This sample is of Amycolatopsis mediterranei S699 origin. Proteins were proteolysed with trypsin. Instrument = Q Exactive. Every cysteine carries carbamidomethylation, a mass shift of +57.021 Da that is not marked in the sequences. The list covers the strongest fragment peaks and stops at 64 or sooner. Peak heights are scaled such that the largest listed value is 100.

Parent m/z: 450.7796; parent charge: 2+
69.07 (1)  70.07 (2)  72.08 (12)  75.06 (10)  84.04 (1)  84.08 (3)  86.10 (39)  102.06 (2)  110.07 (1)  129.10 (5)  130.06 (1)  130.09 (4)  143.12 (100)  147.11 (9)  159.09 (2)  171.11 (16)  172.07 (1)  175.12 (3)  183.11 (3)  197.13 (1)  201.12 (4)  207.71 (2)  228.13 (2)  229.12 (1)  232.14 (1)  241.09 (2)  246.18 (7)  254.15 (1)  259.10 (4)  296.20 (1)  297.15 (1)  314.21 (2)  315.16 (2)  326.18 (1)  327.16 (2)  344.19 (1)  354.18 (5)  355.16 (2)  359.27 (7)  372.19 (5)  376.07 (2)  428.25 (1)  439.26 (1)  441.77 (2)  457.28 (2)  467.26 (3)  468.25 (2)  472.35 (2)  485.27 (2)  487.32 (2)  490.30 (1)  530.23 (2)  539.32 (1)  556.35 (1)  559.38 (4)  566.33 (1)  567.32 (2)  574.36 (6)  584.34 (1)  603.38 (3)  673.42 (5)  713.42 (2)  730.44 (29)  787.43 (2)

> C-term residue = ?
Lysine, symbol K.

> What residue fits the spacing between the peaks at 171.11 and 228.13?
Difference 57.02, in line with glycine (G) (residue mass 57.02).

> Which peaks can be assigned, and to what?
y1+ = 147.11; y2+ = 246.18; y3+ = 359.27; y4+ = 472.35; y5+ = 559.38; y6+ = 673.42; y7+ = 730.44; b2+ = 171.11; b3+ = 228.13; y1-H2O+ = 129.10; y1-NH3+ = 130.09; y7-NH3+ = 713.42; a2+ = 143.12; p-H2O++ = 441.77; int(GN) = 172.07; int(SI-H2O) = 183.11; int(SI) = 201.12; int(GNS-H2O) = 241.09; int(GNS) = 259.10; int(SIL-H2O) = 296.20; int(NSI-H2O) = 297.15; int(SIL) = 314.21; int(NSI) = 315.16; int(IGNS) = 372.19; int(NSIL) = 428.25; immonium V = 72.08; immonium K-NH3 = 84.08; immonium L/I = 86.10

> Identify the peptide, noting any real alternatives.
- GIGNSILVK [very strong, 99%]

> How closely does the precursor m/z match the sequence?
theoretical_mz=450.7793; error=+0.7 ppm.

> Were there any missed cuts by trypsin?
None were missed.